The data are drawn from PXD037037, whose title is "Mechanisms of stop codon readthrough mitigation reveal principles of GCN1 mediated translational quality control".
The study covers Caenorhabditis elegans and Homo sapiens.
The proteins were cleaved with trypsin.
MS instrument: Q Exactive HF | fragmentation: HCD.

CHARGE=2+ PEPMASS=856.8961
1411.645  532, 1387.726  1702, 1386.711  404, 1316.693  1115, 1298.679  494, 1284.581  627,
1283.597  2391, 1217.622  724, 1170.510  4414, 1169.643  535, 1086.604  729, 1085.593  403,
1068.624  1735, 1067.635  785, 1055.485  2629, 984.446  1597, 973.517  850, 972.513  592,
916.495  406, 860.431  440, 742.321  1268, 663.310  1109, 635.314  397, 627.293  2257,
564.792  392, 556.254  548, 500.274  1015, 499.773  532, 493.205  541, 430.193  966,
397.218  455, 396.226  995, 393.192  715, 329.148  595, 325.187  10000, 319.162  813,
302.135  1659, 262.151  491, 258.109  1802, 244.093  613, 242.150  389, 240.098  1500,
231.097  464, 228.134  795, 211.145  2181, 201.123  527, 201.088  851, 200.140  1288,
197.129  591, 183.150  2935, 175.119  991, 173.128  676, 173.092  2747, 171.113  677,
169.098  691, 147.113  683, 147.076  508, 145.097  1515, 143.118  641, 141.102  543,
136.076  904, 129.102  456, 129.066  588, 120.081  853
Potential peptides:
#1 TAEQLDAELDAYMSR [near certain]
Elemental formula: C71H113N19O28S
Monoisotopic mass: 1711.7723 Da
Precursor mass error: +3.1 ppm
Cleavages seen: 12 of 14
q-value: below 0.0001
Organism: Caenorhabditis elegans
Observed mass: 1711.778 Da
Order taken from the database: T1-A2, E8-L9
Interpreted peaks: Imm-Y = 136.076, a2 = 145.097, b2 = 173.092, y1 = 175.119, y2 = 262.151, b3 = 302.135, internal AEQ = 329.148, y3 = 393.192, b4 = 430.193, y4 = 556.254, y5 = 627.293, y6 = 742.321, y8 = 984.446, y9 = 1055.485, y10 = 1170.510, y11 = 1283.597, y12 = 1411.645